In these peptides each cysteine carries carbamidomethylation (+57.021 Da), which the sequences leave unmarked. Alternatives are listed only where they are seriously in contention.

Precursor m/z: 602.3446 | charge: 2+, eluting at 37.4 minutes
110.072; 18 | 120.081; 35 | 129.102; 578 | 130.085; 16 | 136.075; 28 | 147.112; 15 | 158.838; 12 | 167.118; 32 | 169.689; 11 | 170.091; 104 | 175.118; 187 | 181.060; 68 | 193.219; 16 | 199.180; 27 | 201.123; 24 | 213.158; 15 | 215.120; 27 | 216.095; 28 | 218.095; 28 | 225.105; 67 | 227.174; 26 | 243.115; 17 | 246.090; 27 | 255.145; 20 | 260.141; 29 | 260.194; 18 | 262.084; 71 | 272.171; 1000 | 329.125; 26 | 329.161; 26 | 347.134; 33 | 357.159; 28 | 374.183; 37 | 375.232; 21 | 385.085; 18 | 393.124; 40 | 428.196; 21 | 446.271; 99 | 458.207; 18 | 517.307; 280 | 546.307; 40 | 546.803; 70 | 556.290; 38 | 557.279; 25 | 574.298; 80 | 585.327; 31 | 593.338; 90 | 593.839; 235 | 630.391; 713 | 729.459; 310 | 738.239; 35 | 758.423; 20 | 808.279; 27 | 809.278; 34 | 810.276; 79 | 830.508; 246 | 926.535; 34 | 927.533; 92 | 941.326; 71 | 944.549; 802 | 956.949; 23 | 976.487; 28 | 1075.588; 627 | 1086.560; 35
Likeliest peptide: KMNTVIAALSR (99%)
Molecular formula: C51H94N16O15S; Theoretical neutral mass: 1202.6805 Da; Mass error: -4.9 ppm; From protein: Corticosteroid-binding globulin (SERPINA6, P08185); Protein positions: 272-282; Residues the ladder does not order: L9-S10
What each peak is: 944.549 -> y9 | 630.391 -> y6 | 1075.588 -> y10 | 729.459 -> y7 | 517.307 -> y5 | 830.508 -> y8 | 593.839 -> precursor-NH3^2+ | 175.118 -> y1 | 446.271 -> y4 | 927.533 -> y9-NH3 | 593.338 -> precursor-H2O^2+ | 574.298 -> b5 | 546.307 -> a5 | 556.290 -> b5-H2O | 374.183 -> b3 | 926.535 -> y9-H2O | 347.134 -> internal MNT | 260.141 -> b2 | 218.095 -> internal MN-CO | 357.159 -> b3-NH3 | 216.095 -> internal NT | 246.090 -> internal MN | 329.125 -> internal MNT-H2O | 557.279 -> b5-NH3 | 201.123 -> internal TV | 375.232 -> y3 | 758.423 -> b7 | 458.207 -> b4-NH3 | 243.115 -> b2-NH3 | 213.158 -> internal VI

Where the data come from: Taxonomy: Homo sapiens. Fragmented by HCD.